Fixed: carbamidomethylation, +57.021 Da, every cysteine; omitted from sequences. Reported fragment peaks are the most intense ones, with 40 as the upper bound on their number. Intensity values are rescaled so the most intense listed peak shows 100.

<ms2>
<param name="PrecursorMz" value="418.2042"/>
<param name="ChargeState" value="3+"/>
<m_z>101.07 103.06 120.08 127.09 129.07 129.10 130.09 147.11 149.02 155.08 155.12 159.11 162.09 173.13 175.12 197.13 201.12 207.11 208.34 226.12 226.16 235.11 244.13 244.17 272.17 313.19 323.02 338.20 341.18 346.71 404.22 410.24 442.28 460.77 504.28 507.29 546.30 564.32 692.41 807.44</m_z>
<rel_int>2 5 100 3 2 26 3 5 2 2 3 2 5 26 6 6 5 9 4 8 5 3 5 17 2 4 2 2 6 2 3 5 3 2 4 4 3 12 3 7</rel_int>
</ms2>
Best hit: FSLDKGPPS[Phospho]PK
Probability correct: 0.99
Mods: phosphorylation on S9 | Calculated monoisotopic mass: 1251.5901 Da | Error: +0.6 ppm | Share of listed intensity explained: 80% | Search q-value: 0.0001 | Precursor neutral mass: 1251.591 Da
Fragment matches: y1 +K (147.11), y2 +P (244.17), b2 +FS (235.11), y1-H2O (129.10), y1-NH3 (130.09), y2-H2O (226.16), y3-H3PO4 (313.19), y4-H3PO4 (410.24), y5-H3PO4 (507.29), y6-H3PO4 (564.32), y7-H3PO4 (692.41), y7-H3PO4(2+) (346.71), y8-H3PO4 (807.44), y8-H3PO4(2+) (404.22), y9-H3PO4(2+) (460.77), y10-H3PO4(2+) (504.28), a2 (207.11), int GP-CO (127.09), int GP (155.08), int SL-CO (173.13), int SL (201.12), int DK (244.13), imm F (120.08)

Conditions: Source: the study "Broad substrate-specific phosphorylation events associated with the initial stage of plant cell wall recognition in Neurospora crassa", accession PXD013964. Sample organism: Neurospora crassa. The protease used was trypsin. Spectra from Q Exactive.